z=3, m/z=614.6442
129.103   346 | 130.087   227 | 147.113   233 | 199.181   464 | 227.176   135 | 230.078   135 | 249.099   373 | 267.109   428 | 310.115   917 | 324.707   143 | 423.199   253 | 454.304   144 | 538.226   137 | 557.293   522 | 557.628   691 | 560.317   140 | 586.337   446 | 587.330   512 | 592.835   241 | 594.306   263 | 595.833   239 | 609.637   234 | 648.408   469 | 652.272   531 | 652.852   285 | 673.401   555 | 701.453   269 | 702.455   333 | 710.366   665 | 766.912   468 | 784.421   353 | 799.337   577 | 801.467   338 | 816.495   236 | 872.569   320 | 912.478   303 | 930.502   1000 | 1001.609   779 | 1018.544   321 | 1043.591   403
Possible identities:
- [+43.0058]-EHIDNFLEQLRAGEK	99%
Modified residues: carbamylation on the N-terminus
Mass error: +2.2 ppm
From protein: Mis18-binding protein 1 (MIS18BP1, Q6P0N0)
Precursor neutral mass: 1840.911 Da
Peak assignments:
| m/z | ion |
|---|---|
| 147.11 | y1 |
| 560.32 | y5 |
| 673.40 | y6 |
| 801.47 | y7 |
| 930.50 | y8 |
| 1043.59 | y9 |
| 595.83 | y10 2+ |
| 652.85 | y11 2+ |
| 710.37 | y12 2+ |
| 766.91 | y13 2+ |
| 557.29 | y14 3+ |
| 310.12 | b2 |
| 423.20 | b3 |
| 538.23 | b4 |
| 652.27 | b5 |
| 799.34 | b6 |
| 129.10 | y1-H2O |
| 130.09 | y1-NH3 |
| 230.08 | internal-DN |
| 557.63 | y14 3+ iso1 |

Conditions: The sample is from Homo sapiens. Experimental condition: strain: U2OS; treatment: hydroxyurea; time: 2 h; extract: His10-SUMO-2 conjugate purification (denaturing). Peptides were produced with trypsin as the protease. Fragment ions were generated by HCD.